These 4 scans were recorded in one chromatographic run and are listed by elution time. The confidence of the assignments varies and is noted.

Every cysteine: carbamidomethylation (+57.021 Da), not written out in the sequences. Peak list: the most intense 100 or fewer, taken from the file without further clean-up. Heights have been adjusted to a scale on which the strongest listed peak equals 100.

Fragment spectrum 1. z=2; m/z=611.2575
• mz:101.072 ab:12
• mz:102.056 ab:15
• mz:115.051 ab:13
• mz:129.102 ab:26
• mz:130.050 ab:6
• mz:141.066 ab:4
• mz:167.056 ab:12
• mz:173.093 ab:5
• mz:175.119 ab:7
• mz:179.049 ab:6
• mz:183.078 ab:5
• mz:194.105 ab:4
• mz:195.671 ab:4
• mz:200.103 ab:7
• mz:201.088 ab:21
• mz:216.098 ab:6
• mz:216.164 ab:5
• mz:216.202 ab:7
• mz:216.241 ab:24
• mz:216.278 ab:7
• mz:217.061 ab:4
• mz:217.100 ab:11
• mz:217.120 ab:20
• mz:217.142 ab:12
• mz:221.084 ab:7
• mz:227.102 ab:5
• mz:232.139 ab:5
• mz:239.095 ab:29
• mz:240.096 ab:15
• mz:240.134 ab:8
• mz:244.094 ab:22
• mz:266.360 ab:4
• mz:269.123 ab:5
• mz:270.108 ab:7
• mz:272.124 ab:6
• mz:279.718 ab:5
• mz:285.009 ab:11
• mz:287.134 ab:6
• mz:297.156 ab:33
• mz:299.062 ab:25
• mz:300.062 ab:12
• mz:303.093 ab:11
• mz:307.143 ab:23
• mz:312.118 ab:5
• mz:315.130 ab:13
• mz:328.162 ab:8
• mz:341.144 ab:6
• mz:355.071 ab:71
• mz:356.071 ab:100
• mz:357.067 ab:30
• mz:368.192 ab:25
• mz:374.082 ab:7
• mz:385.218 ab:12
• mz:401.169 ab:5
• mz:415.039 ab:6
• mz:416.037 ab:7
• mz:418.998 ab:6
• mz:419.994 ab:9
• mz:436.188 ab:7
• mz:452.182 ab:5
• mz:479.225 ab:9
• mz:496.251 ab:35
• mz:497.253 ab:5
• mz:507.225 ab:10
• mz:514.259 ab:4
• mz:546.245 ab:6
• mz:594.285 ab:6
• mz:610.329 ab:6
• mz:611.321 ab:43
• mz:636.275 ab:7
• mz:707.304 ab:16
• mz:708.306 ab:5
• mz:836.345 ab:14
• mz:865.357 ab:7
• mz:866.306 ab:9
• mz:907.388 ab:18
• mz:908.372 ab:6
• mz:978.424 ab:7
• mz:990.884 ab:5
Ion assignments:
179.05,y1
307.14,y2
436.19,y3
507.23,y4
636.28,y5
707.30,y6
836.35,y7
907.39,y8
978.42,y9
115.05,b2
244.09,b3
315.13,b4
216.10,a3
287.13,a4
102.06,imm E
708.31,y6 iso1
Ranked matches: {"GGEAAEAEAEKC": "99%"}
Molecular formula: C47H76N14O22S
Theoretical neutral mass: 1220.4979 Da
Explained intensity: 18%
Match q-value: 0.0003
Taxon: Homo sapiens
Measured neutral mass: 1220.500 Da

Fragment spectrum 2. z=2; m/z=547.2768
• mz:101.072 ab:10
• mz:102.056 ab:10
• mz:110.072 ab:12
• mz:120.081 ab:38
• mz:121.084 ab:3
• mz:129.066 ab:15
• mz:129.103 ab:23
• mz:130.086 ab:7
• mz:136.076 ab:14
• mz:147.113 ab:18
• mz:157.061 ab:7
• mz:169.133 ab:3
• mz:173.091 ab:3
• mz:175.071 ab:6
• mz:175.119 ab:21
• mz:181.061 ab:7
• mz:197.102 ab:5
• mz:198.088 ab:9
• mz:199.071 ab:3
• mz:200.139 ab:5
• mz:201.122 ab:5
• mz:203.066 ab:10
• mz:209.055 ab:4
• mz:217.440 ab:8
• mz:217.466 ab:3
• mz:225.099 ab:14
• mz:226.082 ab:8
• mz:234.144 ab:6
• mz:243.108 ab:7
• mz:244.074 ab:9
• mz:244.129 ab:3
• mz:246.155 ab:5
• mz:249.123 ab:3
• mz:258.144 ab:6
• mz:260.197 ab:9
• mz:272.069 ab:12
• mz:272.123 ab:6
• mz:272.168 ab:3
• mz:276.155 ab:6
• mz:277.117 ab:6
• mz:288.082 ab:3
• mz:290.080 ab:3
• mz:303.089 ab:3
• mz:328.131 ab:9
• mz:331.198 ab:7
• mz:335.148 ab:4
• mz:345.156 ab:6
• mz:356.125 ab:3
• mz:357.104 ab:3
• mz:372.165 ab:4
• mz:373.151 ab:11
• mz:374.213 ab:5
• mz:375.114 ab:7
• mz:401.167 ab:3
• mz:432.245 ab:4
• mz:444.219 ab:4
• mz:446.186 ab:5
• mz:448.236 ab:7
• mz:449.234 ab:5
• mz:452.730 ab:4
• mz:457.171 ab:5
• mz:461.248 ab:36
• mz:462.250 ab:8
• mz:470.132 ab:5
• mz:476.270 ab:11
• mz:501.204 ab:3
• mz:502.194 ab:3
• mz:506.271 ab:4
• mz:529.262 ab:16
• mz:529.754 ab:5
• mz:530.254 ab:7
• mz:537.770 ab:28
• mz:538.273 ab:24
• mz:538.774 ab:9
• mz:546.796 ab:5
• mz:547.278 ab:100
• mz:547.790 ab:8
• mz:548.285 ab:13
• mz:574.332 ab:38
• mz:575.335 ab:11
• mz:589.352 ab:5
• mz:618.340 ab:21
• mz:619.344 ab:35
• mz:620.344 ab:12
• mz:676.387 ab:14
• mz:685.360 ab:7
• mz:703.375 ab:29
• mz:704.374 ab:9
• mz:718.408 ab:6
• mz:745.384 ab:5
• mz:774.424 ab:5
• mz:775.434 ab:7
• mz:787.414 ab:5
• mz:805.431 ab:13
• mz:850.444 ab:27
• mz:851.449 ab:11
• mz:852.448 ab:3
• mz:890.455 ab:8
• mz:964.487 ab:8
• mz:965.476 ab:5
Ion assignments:
175.12,y1
246.16,y2
374.21,y3
461.25,y4
574.33,y5
703.38,y6
850.44,y7
964.49,y8
243.11,b2
444.22,y4-NH3
685.36,y6-H2O
225.10,b2-H2O
226.08,b2-NH3
372.17,b3-H2O
373.15,b3-NH3
502.19,b4-NH3
101.07,a1
537.77,p-H2O²⁺
102.06,imm E
120.08,imm F
121.08,imm F iso1
462.25,y4 iso1
538.27,p-H2O²⁺ iso1
538.77,p-H2O²⁺ iso2
575.34,y5 iso1
704.37,y6 iso1
851.45,y7 iso1
852.45,y7 iso2
Ranked matches: {"QNFELSQAR as its M+1 isotope": "99%"}
Molecular formula: C46H73N15O16
Theoretical neutral mass: 1091.5360 Da
Explained intensity: 38%
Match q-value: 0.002
Taxon: Homo sapiens
Measured neutral mass: 1092.539 Da (M+1 peak)

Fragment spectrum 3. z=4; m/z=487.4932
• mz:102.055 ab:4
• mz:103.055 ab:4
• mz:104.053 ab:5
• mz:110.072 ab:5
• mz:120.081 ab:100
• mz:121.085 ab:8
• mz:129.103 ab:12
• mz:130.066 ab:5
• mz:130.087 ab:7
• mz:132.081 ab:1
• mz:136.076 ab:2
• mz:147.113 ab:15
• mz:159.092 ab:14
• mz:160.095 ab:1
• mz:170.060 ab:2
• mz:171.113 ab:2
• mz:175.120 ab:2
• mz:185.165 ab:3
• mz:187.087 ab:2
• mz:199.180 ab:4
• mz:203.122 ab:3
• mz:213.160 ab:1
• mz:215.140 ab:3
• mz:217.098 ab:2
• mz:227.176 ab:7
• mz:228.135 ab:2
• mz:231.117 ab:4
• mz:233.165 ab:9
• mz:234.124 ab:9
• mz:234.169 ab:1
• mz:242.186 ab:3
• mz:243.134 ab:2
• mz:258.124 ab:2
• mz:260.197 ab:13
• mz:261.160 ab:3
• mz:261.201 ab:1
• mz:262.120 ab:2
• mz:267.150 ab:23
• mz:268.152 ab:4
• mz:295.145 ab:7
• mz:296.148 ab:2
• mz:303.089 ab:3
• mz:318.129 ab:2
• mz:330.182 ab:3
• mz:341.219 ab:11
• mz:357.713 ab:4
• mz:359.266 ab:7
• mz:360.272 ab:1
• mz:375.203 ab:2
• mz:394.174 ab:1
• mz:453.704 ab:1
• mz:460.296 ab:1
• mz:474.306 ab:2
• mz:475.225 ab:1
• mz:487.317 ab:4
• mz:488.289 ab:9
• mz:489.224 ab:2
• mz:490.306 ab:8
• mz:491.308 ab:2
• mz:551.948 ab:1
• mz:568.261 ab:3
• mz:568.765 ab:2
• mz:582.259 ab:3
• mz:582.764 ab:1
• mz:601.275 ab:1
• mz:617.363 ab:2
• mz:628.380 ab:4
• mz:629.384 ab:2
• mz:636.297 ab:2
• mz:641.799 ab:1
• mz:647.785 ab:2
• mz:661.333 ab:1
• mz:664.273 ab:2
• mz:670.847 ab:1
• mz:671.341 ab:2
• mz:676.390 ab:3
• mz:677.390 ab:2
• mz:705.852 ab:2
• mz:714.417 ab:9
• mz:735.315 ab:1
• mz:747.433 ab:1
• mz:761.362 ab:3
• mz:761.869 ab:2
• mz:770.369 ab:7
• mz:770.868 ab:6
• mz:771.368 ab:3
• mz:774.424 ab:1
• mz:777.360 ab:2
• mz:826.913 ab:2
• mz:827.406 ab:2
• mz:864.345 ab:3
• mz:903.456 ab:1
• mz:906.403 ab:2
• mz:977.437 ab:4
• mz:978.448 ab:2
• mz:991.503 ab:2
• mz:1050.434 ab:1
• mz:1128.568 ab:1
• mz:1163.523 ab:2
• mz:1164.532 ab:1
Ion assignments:
147.11,y1
260.20,y2
359.27,y3
490.31,y4
676.39,y5
747.43,y6
991.50,y8
1128.57,y9
705.85,y12²⁺
770.37,y13²⁺
826.91,y14²⁺
295.15,b2
636.30,b11²⁺
129.10,y1-H2O
130.09,y1-NH3
242.19,y2-H2O
330.18,y5-NH3²⁺
761.36,y13-H2O²⁺
267.15,a2
185.17,internal-VL-CO
203.12,internal-MV-CO
213.16,internal-VL
215.14,internal-LE-CO
231.12,internal-MV
233.17,internal-FL-CO
243.13,internal-LE
258.12,internal-AW
261.16,internal-FL
318.13,internal-WM
102.06,imm E
104.05,imm M
110.07,imm H
120.08,imm F
159.09,imm W
121.09,imm F iso1
160.10,imm W iso1
234.17,internal-FL-CO iso1
261.20,y2 iso1
268.15,a2 iso1
296.15,b2 iso1
360.27,y3 iso1
491.31,y4 iso1
677.39,y5 iso1
761.87,y13-H2O²⁺ iso1
770.87,y13²⁺ iso1
771.37,y13²⁺ iso2
Ranked matches: {"FFLEN(-nh3)GKHDEAWMVLK": "70%"}
Measured neutral mass: 1945.944 Da

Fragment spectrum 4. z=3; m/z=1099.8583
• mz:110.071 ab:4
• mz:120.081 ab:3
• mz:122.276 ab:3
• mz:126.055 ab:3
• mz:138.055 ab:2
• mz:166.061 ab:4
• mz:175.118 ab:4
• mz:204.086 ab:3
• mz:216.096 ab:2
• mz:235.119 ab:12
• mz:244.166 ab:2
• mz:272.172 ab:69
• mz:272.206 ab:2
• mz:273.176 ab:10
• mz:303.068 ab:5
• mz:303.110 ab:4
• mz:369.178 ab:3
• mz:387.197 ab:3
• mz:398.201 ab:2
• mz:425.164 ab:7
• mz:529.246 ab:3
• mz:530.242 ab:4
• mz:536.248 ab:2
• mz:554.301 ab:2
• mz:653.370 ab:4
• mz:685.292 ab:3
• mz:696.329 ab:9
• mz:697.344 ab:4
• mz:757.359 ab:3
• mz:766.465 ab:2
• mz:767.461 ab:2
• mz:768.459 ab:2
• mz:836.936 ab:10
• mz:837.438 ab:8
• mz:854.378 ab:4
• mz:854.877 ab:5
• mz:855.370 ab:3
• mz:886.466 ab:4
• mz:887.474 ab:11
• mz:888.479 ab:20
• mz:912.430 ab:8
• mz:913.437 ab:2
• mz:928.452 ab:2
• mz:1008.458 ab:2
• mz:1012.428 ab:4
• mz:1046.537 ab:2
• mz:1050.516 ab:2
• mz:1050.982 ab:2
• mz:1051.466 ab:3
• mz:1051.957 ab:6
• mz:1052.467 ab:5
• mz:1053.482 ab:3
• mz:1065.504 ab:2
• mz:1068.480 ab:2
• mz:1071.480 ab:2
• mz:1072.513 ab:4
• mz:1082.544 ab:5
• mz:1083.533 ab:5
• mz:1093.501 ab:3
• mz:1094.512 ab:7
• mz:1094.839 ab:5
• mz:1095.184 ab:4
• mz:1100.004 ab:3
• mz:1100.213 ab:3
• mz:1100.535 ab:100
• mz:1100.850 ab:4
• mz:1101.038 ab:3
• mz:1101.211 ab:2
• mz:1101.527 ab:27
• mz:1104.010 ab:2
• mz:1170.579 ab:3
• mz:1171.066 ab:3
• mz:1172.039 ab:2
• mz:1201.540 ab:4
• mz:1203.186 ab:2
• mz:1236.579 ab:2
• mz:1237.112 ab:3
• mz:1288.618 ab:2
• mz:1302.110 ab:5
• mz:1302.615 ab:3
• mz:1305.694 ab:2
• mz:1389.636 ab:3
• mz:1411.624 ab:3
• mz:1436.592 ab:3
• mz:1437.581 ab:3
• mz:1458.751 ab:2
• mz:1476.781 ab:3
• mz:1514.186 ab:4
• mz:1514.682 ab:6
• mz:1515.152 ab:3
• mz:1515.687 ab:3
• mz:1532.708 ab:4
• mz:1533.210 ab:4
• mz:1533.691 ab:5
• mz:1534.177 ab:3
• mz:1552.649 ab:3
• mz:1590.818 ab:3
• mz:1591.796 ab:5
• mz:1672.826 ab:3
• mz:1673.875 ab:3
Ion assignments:
175.12,y1
272.17,y2
387.20,y3
696.33,y6
854.38,y15²⁺
1171.07,y21²⁺
216.10,b3
1094.51,b11
1476.78,b15
1590.82,b16
1170.58,b23²⁺
1093.50,y20-H2O²⁺
1532.71,y28-H2O²⁺
1458.75,b15-H2O
425.16,internal-PPDD
110.07,imm H
273.18,y2 iso1
854.88,y15²⁺ iso1
1533.21,y28-H2O²⁺ iso1
Ranked matches: {"AGSEN(deam)PSISLHVIGLNGPTHDLEMMPPDDPR": "75%"}
Measured neutral mass: 3296.553 Da

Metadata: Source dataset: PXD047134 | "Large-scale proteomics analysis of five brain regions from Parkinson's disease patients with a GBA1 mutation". Species: Homo sapiens. The sample: material: brain tissue; clinical group: idiopathic Parkinson's disease. Digest: trypsin. MS/MS on Q Exactive HF, fragmentation by HCD.